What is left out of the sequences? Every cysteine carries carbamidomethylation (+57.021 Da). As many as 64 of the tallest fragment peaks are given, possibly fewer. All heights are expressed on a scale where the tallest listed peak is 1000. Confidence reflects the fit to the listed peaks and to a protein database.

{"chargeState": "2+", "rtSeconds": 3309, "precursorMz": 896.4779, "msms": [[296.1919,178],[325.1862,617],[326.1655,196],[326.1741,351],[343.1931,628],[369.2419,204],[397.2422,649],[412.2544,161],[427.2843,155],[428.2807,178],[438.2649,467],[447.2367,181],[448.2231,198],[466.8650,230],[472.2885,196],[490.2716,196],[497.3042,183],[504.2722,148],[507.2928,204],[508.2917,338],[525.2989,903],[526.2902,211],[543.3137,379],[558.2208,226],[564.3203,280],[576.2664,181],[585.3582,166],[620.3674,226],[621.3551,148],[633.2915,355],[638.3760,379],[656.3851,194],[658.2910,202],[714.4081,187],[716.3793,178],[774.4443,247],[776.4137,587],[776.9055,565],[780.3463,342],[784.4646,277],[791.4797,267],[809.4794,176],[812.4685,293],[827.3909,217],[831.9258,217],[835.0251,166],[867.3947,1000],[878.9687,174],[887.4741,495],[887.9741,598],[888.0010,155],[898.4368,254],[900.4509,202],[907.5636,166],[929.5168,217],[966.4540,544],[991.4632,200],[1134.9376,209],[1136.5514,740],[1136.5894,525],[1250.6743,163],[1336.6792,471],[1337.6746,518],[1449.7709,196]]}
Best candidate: LQTISIGLVSFGEHYK
Conf.: 50%
Also possible: LQTLSIGLVSFGEHYK (confidence 50%)
Peak identities for the first candidate: 325.1862 is b3-H2O+ | 326.1741 is b3-NH3+ | 343.1931 is b3+ | 438.2649 is b4-H2O+ | 447.2367 is y3+ | 525.2989 is b5-H2O+ | 526.2902 is b5-NH3+ | 543.3137 is b5+ | 576.2664 is y4+ | 633.2915 is y5+ | 638.3760 is b6-H2O+ | 656.3851 is b6+ | 716.3793 is y13-H2O++ | 780.3463 is y6+ | 809.4794 is b8-NH3+ | 867.3947 is y7+ | 887.4741 is parent-H2O++ | 887.9741 is parent-NH3++ | 907.5636 is b9-H2O+ | 966.4540 is y8+ | 1136.5894 is y10+ | 1336.6792 is y12+ | 1337.6746 is y12+ 13C | 1449.7709 is y13+

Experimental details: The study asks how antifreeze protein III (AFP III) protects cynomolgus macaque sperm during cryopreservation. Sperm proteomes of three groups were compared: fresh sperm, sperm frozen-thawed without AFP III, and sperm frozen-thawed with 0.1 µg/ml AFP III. The digesting enzyme was trypsin. The mass spectrometer was timsTOF Pro.